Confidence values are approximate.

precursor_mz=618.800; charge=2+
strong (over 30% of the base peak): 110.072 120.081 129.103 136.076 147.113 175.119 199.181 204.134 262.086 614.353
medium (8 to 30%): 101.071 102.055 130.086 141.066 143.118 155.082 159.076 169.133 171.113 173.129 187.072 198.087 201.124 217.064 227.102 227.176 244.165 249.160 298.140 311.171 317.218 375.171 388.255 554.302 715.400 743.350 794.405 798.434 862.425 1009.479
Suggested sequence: M(ox)NLM(ox)TPEALGK [0.99]
Elemental formula: C51H89N13O18S2
Calculated mass: 1235.5890 Da
Bonds covered: 8 of 10
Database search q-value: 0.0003
Source protein: Exocyst complex component 8 (EXOC8, Q8IYI6)
Position in protein: 578-588
Organism: Homo sapiens
Observed mass: 1235.585 Da
Fragment annotation: 102.06 is immonium E | 129.10 is y1-H2O | 130.09 is y1-NH3 | 147.11 is y1 | 198.09 is b2-CH4SO | 204.13 is y2 | 262.09 is b2 | 298.14 is internal PEA | 311.17 is b3-CH4SO | 317.22 is y3 | 375.17 is b3 | 388.26 is y4 | 614.35 is y6 | 715.40 is y7 | 798.43 is y8-CH4SO

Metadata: Taxonomy: Homo sapiens. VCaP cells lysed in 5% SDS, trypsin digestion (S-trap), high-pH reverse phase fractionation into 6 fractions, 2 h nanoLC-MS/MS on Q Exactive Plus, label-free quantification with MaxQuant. Recorded for this sample: strain: VCaP; material: prostate cancer cell line. Proteolysis: trypsin. The peptide ions were fragmented by HCD; the mass spectrometer was Q Exactive Plus.